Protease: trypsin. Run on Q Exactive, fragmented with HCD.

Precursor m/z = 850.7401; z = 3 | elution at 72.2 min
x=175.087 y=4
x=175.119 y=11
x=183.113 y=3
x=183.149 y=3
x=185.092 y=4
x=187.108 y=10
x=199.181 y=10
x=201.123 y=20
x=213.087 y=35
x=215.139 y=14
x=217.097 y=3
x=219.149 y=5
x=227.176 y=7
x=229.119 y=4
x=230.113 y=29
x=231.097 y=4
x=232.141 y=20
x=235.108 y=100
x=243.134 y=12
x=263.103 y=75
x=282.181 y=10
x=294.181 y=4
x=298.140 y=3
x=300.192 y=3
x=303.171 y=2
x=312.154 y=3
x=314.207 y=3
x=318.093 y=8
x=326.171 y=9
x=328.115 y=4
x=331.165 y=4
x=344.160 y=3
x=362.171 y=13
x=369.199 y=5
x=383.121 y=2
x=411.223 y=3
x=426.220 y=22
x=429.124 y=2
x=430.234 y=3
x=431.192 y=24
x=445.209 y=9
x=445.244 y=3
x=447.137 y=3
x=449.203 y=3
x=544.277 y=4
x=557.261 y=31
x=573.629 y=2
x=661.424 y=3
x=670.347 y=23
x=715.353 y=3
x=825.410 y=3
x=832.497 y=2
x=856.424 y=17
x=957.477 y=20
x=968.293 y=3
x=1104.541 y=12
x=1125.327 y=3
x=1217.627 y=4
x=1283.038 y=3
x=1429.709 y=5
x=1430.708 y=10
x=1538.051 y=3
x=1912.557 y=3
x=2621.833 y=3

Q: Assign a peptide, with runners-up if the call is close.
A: DFVSLLESDDPDLFTWIMGHGR - very strong

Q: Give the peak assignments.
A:
175.12  y1
232.14  y2
369.20  y3
426.22  y4
557.26  y5
670.35  y6
856.42  y7
957.48  y8
1104.54  y9
1217.63  y10
1429.71  y12
715.35  y12^2
263.10  b2
362.17  b3
449.20  b4
344.16  b3-18
431.19  b4-18
544.28  b5-18
235.11  a2
183.11  int(SL-18)
185.09  int(DP-28)
187.11  int(VS)
199.18  int(LL-28)
201.12  int(SL)
213.09  int(DP)
215.14  int(LE-28)
227.18  int(LL)
229.12  int(DL)
243.13  int(LE)
282.18  int(VSL-18)
300.19  int(VSL)
314.21  int(SLL)
318.09  int(SDD)
326.17  int(PDL)
328.12  int(DDP)
447.14  int(ESDD)

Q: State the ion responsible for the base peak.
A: m/z 235.108 is identified as a2, representing the first 2 residues (DF), charge 1+, minus CO.

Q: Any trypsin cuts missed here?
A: No missed sites.